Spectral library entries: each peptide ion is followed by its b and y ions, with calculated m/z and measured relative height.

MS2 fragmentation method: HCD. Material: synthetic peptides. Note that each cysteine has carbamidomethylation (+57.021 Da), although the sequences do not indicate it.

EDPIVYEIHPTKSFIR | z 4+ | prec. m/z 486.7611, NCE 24
<peaks>
245.077/209 b2
251.154/85 y6 3+
288.203/31 y2
366.885/169 y9 3+
409.900/28 y10 3+
424.753/282 y7 2+
464.254/777 y11 3+
493.283/123 y8 2+
497.277/496 y12 3+
522.303/32 y4
534.972/45 y13 3+
549.825/208 y9 2+
567.323/1000 y14 3+
614.346/587 y10 2+
695.878/899 y11 2+
745.412/601 y12 2+
801.954/99 y13 2+
848.499/195 y7
</peaks>

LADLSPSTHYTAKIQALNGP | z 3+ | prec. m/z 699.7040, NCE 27
<peaks>
116.071/417 y1
173.092/343 y2
185.128/571 b2
287.135/62 y3
300.155/675 b3
500.271/80 b5
693.357/84 b13 2+
785.404/85 b8
799.420/384 y15 2+
813.928/142 b15 2+
842.936/539 y16 2+
849.446/90 b16 2+
899.478/329 y17 2+
956.992/1000 y18 2+
963.010/116 b18 2+
991.521/175 b19 2+
992.510/542 y19 2+
</peaks>

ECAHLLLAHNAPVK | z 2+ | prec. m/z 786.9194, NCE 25
<peaks>
147.113/189 y1
343.234/871 y3
498.177/310 b4
606.864/310 y11 2+
611.261/398 b5
642.383/625 y12 2+
665.373/343 y6
713.867/298 b13 2+
722.398/309 y13 2+
724.345/779 b6
736.410/894 y7
837.429/333 b7
849.494/988 y8
908.466/253 b8
962.578/1000 y9
1075.662/337 y10
1230.605/824 b11
</peaks>

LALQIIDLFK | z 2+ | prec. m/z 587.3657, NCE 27
<peaks>
185.128/788 b2
298.213/235 b3
495.305/472 y8 2+
635.376/375 y5
748.460/1000 y6
876.519/793 y7
989.603/486 y8
</peaks>

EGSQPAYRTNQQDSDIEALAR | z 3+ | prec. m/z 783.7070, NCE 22
<peaks>
175.119/14 y1
187.071/12 b2
246.156/20 y2
402.162/123 b4
430.277/32 y4
559.320/67 y5
616.786/16 b11 2+
672.404/24 y6
680.816/24 b12 2+
787.431/46 y7
808.903/79 y14 2+
874.463/61 y8
890.435/78 y15 2+
925.953/39 y16 2+
974.480/1000 y17 2+
989.490/88 y9
1038.509/32 y18 2+
1082.025/25 y19 2+
1117.548/27 y10
</peaks>